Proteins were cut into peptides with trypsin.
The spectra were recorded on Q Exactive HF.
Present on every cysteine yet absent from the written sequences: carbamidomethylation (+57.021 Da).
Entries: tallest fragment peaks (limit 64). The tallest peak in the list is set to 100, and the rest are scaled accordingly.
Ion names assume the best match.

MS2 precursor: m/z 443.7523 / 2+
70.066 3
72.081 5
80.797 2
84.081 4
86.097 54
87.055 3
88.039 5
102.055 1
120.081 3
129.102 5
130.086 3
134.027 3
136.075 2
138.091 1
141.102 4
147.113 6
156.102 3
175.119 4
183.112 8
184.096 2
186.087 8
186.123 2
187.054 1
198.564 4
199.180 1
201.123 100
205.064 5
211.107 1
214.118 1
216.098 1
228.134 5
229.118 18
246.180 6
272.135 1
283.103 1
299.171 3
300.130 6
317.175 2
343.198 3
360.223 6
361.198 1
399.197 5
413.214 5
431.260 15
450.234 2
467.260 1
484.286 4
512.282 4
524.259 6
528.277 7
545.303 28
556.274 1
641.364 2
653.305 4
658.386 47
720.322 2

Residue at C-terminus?
Lysine (K)

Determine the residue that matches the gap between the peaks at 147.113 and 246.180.
A residue mass of 99.068, that of valine (V), matches the observed gap of 99.067.

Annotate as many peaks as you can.
147.113	y_1
246.180	y_2
360.223	y_3
431.260	y_4
545.303	y_5
658.386	y_6
229.118	b_2
129.102	y_1-18
130.086	y_1-17
343.198	y_3-17
528.277	y_5-17
641.364	y_6-17
211.107	b_2-18
88.039	a_1
201.123	a_2
186.087	int. NA
186.123	int. NV-28
214.118	int. NV
228.134	int. LN
299.171	int. LNA
300.130	int. NAN
399.197	int. NANV
413.214	int. LNAN
72.081	immonium V
84.081	immonium K-17
86.097	immonium L/I
87.055	immonium N

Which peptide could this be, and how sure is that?
DLLNANVK
ID confidence: very strong
Next best: none

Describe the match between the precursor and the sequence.
Computed m/z 443.7533, giving -2.2 ppm error.

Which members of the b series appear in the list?
b2.

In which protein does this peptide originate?
Malate dehydrogenase (G4V7Z7), residues 100 to 107.